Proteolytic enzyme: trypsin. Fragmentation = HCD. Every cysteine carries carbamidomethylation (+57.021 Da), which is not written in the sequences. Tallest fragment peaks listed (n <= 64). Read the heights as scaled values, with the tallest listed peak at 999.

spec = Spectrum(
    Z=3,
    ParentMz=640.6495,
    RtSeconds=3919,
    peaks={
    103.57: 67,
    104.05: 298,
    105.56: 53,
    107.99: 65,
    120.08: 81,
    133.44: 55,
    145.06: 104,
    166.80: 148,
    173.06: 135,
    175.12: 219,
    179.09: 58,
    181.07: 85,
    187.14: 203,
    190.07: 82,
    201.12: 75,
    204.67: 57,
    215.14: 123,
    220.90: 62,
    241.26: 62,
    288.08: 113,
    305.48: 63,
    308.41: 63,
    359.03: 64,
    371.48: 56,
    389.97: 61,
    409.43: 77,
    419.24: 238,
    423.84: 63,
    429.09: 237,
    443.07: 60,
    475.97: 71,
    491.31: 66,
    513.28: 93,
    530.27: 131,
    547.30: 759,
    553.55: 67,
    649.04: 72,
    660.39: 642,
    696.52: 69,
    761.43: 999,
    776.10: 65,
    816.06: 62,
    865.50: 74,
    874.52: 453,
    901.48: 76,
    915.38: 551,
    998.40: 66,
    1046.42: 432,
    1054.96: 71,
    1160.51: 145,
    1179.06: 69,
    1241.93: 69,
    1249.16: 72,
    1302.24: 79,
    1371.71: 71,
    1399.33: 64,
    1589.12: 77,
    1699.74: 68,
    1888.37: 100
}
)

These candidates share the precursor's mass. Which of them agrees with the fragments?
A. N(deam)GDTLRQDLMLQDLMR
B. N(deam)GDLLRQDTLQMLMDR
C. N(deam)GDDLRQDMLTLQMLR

N(deam)GDDLRQDMLTLQMLR, labeled C.

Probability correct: 99%
Interpreted peaks: y6 (761.43), y4 (547.30), y5 (660.39), b8 (915.38), y7 (874.52), b9 (1046.42), M immonium (104.05), y3 (419.24), y1 (175.12), LT-28 internal (187.14), b2 (173.06), y4-17 (530.27), LT internal (215.14), b3 (288.08), a2 (145.06), DLRQ internal (513.28)